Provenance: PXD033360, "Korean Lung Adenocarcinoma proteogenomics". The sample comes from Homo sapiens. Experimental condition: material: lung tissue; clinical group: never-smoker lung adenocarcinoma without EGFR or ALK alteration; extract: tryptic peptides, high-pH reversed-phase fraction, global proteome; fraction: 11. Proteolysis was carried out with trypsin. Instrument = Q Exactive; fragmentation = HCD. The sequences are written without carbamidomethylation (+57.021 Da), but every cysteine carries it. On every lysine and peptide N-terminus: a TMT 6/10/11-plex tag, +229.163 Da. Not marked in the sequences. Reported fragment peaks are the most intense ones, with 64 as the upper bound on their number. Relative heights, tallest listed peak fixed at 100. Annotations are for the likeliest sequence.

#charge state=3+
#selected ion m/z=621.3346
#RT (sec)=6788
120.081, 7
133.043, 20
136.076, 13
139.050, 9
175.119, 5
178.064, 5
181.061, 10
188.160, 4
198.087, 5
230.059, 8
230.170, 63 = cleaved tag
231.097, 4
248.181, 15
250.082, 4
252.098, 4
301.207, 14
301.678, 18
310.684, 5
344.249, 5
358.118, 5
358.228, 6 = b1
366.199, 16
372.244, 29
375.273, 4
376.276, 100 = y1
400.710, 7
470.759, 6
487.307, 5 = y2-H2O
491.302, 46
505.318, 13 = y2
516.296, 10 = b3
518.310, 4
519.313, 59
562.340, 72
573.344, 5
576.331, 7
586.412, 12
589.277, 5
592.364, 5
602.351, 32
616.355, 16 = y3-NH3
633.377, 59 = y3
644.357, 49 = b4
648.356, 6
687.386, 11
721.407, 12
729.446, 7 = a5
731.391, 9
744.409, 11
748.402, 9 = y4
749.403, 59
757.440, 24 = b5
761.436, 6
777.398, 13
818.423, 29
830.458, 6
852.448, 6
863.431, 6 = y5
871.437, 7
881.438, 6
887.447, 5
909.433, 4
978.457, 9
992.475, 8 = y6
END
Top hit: QTGQIIEDDQEK
Match probability: 99%
Mods: only the fixed ones | Molecular formula: C73[13C]8H134N18[15N]2O29 | Intensity explained: 36% | Bond coverage: 10 of 11 | Protein match: Coiled-coil domain-containing protein 82 (CCDC82, Q8N4S0) | Order taken from the database: T2-G3